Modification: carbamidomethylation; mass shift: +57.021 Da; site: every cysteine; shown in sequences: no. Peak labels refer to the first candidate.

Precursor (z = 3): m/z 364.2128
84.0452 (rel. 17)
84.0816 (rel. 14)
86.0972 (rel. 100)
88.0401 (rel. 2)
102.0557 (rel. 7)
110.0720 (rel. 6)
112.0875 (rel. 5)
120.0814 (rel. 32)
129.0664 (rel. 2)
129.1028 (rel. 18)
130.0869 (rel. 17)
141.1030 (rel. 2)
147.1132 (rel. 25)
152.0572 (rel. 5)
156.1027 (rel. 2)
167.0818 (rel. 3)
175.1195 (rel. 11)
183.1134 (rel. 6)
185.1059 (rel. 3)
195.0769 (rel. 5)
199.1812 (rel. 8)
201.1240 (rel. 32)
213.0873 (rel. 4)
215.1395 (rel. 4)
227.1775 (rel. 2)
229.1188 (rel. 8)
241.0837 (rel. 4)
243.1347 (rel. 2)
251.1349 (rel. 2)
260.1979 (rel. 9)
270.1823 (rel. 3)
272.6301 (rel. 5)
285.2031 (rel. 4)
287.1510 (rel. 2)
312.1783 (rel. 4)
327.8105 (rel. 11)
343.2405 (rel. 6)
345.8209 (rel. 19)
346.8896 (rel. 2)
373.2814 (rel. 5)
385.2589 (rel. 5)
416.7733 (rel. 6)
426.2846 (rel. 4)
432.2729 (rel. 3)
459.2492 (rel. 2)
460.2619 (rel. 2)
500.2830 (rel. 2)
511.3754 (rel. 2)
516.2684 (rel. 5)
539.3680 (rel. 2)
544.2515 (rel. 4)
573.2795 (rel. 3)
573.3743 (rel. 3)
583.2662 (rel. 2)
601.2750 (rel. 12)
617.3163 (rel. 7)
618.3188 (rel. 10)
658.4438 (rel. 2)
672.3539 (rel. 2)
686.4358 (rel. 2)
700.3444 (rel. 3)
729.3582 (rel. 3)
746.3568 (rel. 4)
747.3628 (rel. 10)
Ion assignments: {"y1 +K": 147.1132, "y2 +I": 260.1979, "y3 +I": 373.2814, "y6²⁺ +RGV": 343.2405, "y7²⁺ +F": 416.7733, "y1-H2O": 129.1028, "y1-NH3": 130.0869, "b2-H2O": 241.0837, "b4-H2O": 544.2515, "b4-H2O²⁺": 272.6301, "b5-H2O": 601.2750, "b6-H2O": 700.3444, "a1": 102.0557, "internal-II-CO": 199.1812, "internal-II": 227.1775, "internal-GVI": 270.1823, "internal-RGVI": 426.2846, "imm. E-H2O": 84.0452, "imm. K-NH3": 84.0816, "imm. L/I": 86.0972, "imm. R-NH3": 112.0875, "imm. F": 120.0814}
Putative peptide: EEFRGVIIK, probability 0.99
Mods: none; Precursor mass error: -1.5 ppm; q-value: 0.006; Species: Homo sapiens; Residues whose order the peaks leave open: R4-V6
Probable second peptide in the scan: LDIETGFHR (3+), giving y1 175.1195, b2 229.1188, y2 312.1783, y3 459.2492, y4 516.2684, y5 617.3163, y6 746.3568

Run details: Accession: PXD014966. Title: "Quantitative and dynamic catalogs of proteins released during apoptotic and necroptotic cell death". The sample material stems from Homo sapiens. Conditions of this sample: treatment: vehicle (DMSO); time: 7 h; method: label-free. The digestion used trypsin. Peptide fragmentation: HCD.